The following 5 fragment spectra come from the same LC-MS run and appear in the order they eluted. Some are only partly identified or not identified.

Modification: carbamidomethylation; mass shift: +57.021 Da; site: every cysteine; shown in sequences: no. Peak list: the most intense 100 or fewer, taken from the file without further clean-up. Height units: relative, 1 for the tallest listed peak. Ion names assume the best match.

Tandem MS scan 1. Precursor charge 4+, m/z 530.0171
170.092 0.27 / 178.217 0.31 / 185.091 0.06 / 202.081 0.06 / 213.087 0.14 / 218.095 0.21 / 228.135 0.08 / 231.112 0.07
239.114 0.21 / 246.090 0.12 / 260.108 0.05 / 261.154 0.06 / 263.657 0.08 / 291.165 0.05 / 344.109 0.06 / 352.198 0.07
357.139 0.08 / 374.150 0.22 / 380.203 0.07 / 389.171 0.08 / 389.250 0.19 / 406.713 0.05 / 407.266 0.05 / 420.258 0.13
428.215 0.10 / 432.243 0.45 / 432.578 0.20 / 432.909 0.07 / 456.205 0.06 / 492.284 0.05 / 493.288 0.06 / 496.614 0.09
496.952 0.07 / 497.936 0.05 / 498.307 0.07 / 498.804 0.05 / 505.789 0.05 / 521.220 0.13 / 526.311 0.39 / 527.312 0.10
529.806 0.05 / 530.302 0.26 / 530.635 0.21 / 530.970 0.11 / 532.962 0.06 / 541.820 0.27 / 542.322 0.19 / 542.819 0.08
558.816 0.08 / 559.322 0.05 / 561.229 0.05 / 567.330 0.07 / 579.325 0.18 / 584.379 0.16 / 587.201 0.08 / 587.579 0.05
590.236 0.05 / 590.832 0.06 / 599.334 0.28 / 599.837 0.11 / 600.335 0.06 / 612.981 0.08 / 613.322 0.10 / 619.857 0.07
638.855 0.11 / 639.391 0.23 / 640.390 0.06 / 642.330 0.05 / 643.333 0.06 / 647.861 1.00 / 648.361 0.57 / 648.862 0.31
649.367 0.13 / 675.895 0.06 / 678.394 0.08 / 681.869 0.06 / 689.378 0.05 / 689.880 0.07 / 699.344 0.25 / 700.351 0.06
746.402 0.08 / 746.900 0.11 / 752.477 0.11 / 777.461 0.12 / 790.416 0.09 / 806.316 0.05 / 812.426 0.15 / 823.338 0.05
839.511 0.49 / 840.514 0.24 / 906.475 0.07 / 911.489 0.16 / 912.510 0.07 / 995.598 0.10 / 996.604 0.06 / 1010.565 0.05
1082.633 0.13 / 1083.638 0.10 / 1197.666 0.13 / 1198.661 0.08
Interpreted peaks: 389.250 = y2 +K(gg)K | 526.311 = y3 +H | 263.657 = y3++ | 639.391 = y4 +L | 752.477 = y5 +L | 839.511 = y6 +S | 420.258 = y6++ | 995.598 = y8 +GV | 498.307 = y8++ | 1082.633 = y9 +S | 541.820 = y9++ | 1197.666 = y10 +D | 599.334 = y10++ | 647.861 = y11++ +P | 432.243 = y11+++ | 246.090 = b2 +NM | 374.150 = b3 +Q | 521.220 = b4 +F | 823.338 = b7 +SNT | 638.855 = y11-H2O++ | 689.378 = y12-H2O++ | 689.880 = y12-NH3++ | 746.402 = y13-H2O++ | 746.900 = y13-NH3++ | 790.416 = y14-NH3++ | 590.236 = b5-H2O | 806.316 = b7-NH3 | 218.095 = a2 | 185.091 = int(PD-CO) | 202.081 = int(SN) | 213.087 = int(PD) | 260.108 = int(MQ) | 357.139 = int(PDSG) | 380.203 = int(HK(gg)) | 493.288 = int(LHK(gg)) | 432.578 = y11+++ M+1 | 432.909 = y11+++ M+2 | 498.804 = y8++ M+1 | 527.312 = y3 M+1 | 542.322 = y9++ M+1 | 542.819 = y9++ M+2 | 599.837 = y10++ M+1 | 600.335 = y10++ M+2 | 640.390 = y4 M+1 | 648.361 = y11++ M+1 | 648.862 = y11++ M+2 | 649.367 = y11++ M+3 | 840.514 = y6 M+1 | 996.604 = y8 M+1 | 1083.638 = y9 M+1 | 1198.661 = y10 M+1
Rank 1: NMQFSNTPDSGVSLLHK(gg)K [fairly confident]
Protein's organism: Homo sapiens
Precursor neutral mass: 2116.039 Da
Residues the ladder does not order: N1-M2, S5-T7, G11-V12, K17-K18

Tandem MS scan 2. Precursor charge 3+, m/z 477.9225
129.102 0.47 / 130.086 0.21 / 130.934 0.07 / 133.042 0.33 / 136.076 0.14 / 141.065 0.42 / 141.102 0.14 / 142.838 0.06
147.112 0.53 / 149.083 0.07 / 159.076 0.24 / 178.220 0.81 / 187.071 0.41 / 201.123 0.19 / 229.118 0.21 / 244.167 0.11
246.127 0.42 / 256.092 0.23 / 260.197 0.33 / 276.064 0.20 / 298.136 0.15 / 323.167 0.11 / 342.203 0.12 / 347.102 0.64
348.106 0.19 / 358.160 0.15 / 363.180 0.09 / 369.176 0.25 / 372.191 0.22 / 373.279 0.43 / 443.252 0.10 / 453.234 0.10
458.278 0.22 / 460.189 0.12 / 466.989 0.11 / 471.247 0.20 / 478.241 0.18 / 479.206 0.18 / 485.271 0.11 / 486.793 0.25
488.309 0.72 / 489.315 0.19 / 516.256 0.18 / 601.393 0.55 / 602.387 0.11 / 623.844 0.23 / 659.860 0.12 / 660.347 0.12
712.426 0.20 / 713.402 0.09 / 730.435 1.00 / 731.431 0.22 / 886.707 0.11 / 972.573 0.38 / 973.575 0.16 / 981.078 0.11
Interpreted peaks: 147.112 = y1 +K | 260.197 = y2 +L | 373.279 = y3 +L | 488.309 = y4 +D | 601.393 = y5 +I | 730.435 = y6 +E | 972.573 = y7 +K(gg) | 486.793 = y7++ | 187.071 = b2 +AD | 347.102 = b3 +C | 460.189 = b4 +I | 129.102 = y1-H2O | 130.086 = y1-NH3 | 712.426 = y6-H2O | 713.402 = y6-NH3 | 159.076 = a2 | 201.123 = int(ID-CO) | 229.118 = int(ID) | 276.064 = int(DC) | 342.203 = int(IDL) | 358.160 = int(EID) | 372.191 = int(K(gg)E) | 471.247 = int(EIDL) | 485.271 = int(IK(gg)E) | 516.256 = int(CIK(gg)) | 133.042 = immonium C(cam) | 348.106 = b3 M+1 | 489.315 = y4 M+1 | 973.575 = y7 M+1
Rank 1: ADCIK(gg)EIDLLK [confident]
Protein's organism: Homo sapiens
Precursor neutral mass: 1430.746 Da
Residues the ladder does not order: A1-D2

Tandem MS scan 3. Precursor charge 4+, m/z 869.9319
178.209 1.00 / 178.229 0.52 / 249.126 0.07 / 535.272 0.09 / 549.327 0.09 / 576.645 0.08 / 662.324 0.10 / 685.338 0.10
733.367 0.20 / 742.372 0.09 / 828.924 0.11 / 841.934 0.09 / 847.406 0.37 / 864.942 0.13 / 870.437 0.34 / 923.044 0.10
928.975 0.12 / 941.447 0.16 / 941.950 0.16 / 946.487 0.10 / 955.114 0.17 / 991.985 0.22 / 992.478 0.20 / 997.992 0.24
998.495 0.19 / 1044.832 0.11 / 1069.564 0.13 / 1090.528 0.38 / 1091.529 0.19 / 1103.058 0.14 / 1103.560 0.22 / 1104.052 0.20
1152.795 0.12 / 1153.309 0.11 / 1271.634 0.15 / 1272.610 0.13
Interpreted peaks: 733.367 = y6 | 847.406 = y7 +N | 946.487 = y8 +V | 1090.528 = y10 +GS | 685.338 = b12++ | 828.924 = b15++ +SSL | 928.975 = b17++ +AE | 991.985 = b19-H2O++ | 992.478 = b19-H2O++ M+1 | 1091.529 = y10 M+1
Rank 1: LK(gg)TEQGGAHFSVSSLAEGSVTSVGSVNPAENFR [tentative]
Precursor neutral mass: 3475.698 Da

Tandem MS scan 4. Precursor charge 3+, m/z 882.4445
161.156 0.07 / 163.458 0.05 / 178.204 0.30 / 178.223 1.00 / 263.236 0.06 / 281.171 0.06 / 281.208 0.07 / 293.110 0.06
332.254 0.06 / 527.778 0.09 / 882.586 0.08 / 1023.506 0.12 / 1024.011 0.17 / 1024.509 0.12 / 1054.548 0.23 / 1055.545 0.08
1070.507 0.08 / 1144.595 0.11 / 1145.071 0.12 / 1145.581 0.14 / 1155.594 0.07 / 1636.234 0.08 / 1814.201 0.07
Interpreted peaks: 1054.548 = y9 | 527.778 = y9++ | 1155.594 = y10 +T | 1023.506 = y18++ | 1144.595 = y19++ +K(gg) | 1070.507 = b19-NH3++ | 1024.011 = y18++ M+1 | 1024.509 = y18++ M+2 | 1055.545 = y9 M+1
Rank 1: GSNVK(gg)GAIFEEMLTPLHMSQSVR [tentative]
Precursor neutral mass: 2644.312 Da

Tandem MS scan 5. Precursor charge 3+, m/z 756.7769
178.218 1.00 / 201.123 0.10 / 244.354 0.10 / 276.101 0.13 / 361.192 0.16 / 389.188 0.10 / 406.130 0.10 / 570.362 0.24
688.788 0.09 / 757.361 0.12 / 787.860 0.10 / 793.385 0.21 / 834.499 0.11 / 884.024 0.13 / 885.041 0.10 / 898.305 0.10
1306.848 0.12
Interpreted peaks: 570.362 = y5 | 834.499 = y15++ | 884.024 = y16++ +V | 276.101 = b3 +MSG | 389.188 = b4 +L | 361.192 = a4
Rank 1: MSGLIVGSAFGPIK(gg)ILPVNLK [fairly confident]
Protein's organism: Homo sapiens
Precursor neutral mass: 2267.309 Da
Residues the ladder does not order: M1-G3, G7-L16, P17-K21

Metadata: Biological source: Homo sapiens. Enzyme: trypsin. Spectra were acquired by HCD fragmentation; the instrument was Orbitrap Fusion Lumos.